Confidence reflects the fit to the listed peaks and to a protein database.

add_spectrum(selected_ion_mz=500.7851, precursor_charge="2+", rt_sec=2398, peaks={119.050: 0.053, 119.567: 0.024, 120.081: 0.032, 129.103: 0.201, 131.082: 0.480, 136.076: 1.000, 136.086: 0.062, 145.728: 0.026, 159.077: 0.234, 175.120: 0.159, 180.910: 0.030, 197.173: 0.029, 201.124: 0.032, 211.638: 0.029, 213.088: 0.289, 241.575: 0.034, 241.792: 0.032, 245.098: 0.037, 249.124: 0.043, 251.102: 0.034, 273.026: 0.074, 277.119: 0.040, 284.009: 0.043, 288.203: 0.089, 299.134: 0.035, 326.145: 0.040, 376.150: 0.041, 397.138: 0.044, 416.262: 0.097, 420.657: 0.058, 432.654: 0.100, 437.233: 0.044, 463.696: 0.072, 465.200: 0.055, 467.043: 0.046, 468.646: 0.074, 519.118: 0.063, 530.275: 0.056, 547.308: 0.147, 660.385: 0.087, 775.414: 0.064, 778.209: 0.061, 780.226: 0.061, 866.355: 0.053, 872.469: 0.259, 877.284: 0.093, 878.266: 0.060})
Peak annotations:
175.120 → y1
288.203 → y2
416.262 → y3
530.275 → y4-NH3
547.308 → y4
660.385 → y5
775.414 → y6
872.469 → y7
Candidate sequences:
1. KPDLMQLR	99%
Calculated monoisotopic mass: 999.5535 Da
Protein match: Phosphatidylinositol 3-kinase regulatory subunit beta (PIK3R2, O00459)
Residues: 564-571
Observed mass: 999.556 Da

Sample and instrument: Species sampled: Homo sapiens. Tandem mass spectra were obtained by HCD.